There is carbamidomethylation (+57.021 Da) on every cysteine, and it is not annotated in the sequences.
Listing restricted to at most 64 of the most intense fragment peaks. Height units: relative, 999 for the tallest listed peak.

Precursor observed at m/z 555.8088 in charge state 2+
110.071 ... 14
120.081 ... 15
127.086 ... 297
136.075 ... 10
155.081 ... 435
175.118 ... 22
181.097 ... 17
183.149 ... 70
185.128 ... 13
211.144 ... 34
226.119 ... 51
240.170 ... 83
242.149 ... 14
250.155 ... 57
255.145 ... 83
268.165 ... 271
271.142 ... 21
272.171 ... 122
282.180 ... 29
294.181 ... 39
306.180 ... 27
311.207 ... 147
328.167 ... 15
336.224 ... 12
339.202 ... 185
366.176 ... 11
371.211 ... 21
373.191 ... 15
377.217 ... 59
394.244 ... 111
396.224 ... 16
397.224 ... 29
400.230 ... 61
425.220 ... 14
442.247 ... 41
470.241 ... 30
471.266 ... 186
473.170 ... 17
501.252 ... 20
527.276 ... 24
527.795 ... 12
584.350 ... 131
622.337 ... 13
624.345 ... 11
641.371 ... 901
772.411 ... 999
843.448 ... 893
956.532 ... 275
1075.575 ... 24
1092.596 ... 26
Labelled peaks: 772.411 y7, 641.371 y6, 843.448 y8, 155.081 b2, 127.086 a2, 956.532 y9, 268.165 b3, 471.266 y4, 339.202 b4, 311.207 a4, 584.350 y5, 272.171 y2, 255.145 y2-NH3, 240.170 a3, 183.149 PL-CO internal, 400.230 y3, 250.155 b3-H2O, 226.119 QP internal, 442.247 a5, 211.144 PL internal, 470.241 b5, 282.180 PLA internal, 175.118 y1, 373.191 LAMG internal, 242.149 GLA internal, 185.128 LA internal, 622.337 b7-H2O, 624.345 y6-NH3
Call: GPLAMGLAQPR
Confidence: 99%
PTMs: none | Calculated monoisotopic mass: 1109.6015 Da | Precursor mass error: +1.3 ppm | Matched intensity: 91% | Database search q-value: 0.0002 | Observed mass: 1109.603 Da

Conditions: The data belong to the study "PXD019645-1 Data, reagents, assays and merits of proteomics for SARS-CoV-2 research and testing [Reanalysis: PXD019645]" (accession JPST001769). The peptides come from proteins digested with trypsin. The peptides were measured on Orbitrap Fusion Lumos.